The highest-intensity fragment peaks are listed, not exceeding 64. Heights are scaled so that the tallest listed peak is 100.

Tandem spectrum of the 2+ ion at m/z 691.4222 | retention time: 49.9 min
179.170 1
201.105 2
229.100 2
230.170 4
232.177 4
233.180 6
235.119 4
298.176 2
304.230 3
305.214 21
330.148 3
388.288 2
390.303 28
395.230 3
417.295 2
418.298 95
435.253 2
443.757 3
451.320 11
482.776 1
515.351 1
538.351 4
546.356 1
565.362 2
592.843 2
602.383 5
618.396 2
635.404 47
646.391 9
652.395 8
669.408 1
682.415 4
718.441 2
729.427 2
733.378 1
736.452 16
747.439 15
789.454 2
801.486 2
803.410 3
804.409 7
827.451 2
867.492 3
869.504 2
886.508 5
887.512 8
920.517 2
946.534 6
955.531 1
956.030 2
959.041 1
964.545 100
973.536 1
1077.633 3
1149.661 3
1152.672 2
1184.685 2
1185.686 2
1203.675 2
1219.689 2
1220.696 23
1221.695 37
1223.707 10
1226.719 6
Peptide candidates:
- [TMTpro]-LPMTPSK[TMTpro], probability 0.99
Modified residues: a TMTpro tag on the N-terminus and a TMTpro tag on K7
Elemental formula: C50[13C]14H110N10[15N]4O16S
Theoretical neutral mass: 1380.8296 Da
Precursor error: +0.2 ppm
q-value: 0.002
From protein: RNA polymerase II-associated protein 1 (Rpap1, Q80TE0)
Organism: Mus musculus
Measured neutral mass: 1380.830 Da
Residues whose order the peaks leave open: none
Peak labels: internal-PM-CO (201.105), internal-PM (229.100), cleaved tag (305.214), internal-PMT (330.148), a1 (390.303), b1 (418.298), y1 (451.320), y6²⁺ (482.776), b2 (515.351), y2 (538.351), a3 (618.396), y3 (635.404), b3 (646.391), prec-H2O²⁺ (682.415), y4-H2O (718.441), b4-H2O (729.427), y4 (736.452), b4 (747.439), y5 (867.492), y6-H2O (946.534), y6 (964.545)

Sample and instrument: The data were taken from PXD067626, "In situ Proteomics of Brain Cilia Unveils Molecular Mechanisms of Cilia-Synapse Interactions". The sample under study is from Mus musculus. Sample details: extract: streptavidin-enriched biotinylated proteins; fraction: fraction 10. Cleavage enzyme: trypsin. Ion dissociation was performed by HCD.